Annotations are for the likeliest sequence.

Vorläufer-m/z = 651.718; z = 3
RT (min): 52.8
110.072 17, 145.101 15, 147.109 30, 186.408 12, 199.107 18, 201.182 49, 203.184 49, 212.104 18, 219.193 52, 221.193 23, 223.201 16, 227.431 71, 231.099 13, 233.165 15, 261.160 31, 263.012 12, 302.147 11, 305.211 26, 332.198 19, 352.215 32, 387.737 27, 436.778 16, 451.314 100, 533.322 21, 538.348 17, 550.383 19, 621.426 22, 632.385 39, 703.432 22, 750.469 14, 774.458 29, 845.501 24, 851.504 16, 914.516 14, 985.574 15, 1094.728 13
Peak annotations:
451.31: y1
550.38: y2
621.43: y3
750.47: y4
851.50: y5
533.32: b2
632.39: b3
703.43: b4
774.46: b5
845.50: b6
914.52: b7-H2O
985.57: b8-H2O
305.21: intact tag
Possible identities: {"[+304.2054]-DLVAAASAVTEAVK[+304.2054]": "high, 99%"}
Chemical formula: C72[13C]14H149N21[15N]2O27
Theoretical neutral mass: 1952.1404 Da
Matched intensity: 39%
Bond coverage: 10 of 13
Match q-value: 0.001
From protein: trans-L-3-hydroxyproline dehydratase (L3HYPDH, A0A8C2NPS0)
Position in protein: 211-224
Species: Capra hircus
Measured neutral mass: 1952.132 Da
Order taken from the database: D1-L2, S7-V9

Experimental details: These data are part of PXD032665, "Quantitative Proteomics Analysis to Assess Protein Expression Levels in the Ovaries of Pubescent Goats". The sample under study is from Capra hircus. Sample conditions: strain: Anhui white goat; material: ovary; itraq mix: prepubertal and pubertal ovaries. The protein sample was treated with trypsin for digestion. MS used: Q Exactive HF.